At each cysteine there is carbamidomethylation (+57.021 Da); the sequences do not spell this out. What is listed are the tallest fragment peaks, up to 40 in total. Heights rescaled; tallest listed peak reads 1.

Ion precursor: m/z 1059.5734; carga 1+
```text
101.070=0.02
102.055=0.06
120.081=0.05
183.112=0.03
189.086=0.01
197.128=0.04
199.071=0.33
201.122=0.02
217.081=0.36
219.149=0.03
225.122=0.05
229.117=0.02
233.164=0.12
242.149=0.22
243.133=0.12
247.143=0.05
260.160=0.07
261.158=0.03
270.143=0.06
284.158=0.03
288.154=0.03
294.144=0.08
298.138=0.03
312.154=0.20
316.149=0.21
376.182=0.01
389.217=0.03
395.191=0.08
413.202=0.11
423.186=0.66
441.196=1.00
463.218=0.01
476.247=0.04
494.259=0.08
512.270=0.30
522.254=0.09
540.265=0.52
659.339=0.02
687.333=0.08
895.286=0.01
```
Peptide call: (-17.03)-QLSEVFIQL [99%]
Mods: cyclisation to pyroglutamate on the N-terminus | Chemical formula: C50H78N10O15 | Mass error: +1.2 ppm | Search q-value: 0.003 | Residues the ladder does not order: Q1-L2, Q8-L9
Matched peaks:
```text
101.070=0.02 immonium Q
102.055=0.06 immonium E
120.081=0.05 immonium F
183.112=0.03 internal LS-18
189.086=0.01 internal SE-28
197.128=0.04 a2
199.071=0.33 internal SE-18
201.122=0.02 internal LS
217.081=0.36 internal SE
219.149=0.03 internal VF-28
225.122=0.05 b2
229.117=0.02 internal EV
233.164=0.12 internal FI-28
242.149=0.22 y2-18
243.133=0.12 unassigned
247.143=0.05 internal VF
260.160=0.07 y2
261.158=0.03 internal FI
270.143=0.06 unassigned
284.158=0.03 a3
288.154=0.03 unassigned
294.144=0.08 unassigned
298.138=0.03 internal SEV-18
312.154=0.20 b3
316.149=0.21 internal SEV
376.182=0.01 internal EVF
389.217=0.03 internal FIQ
395.191=0.08 unassigned
413.202=0.11 a4
423.186=0.66 b4-18
441.196=1.00 b4
463.218=0.01 internal SEVF
476.247=0.04 unassigned
494.259=0.08 unassigned
512.270=0.30 a5
522.254=0.09 b5-18
540.265=0.52 b5
659.339=0.02 a6
687.333=0.08 b6
895.286=0.01 unassigned
```

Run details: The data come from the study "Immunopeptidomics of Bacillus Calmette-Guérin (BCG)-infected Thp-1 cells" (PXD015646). Experimental condition: organism: Homo sapiens infected with Mycobacterium bovis BCG; strain: THP-1; material: macrophage-like cells (PMA-differentiated); treatment: infection with BCG-GFP; extract: HLA class I-bound peptides (W6/32 immunoprecipitation); fraction: pooled even HPLC fractions. The peptides went into the measurement without being digested by a protease. The peptides were measured on Orbitrap Fusion Lumos.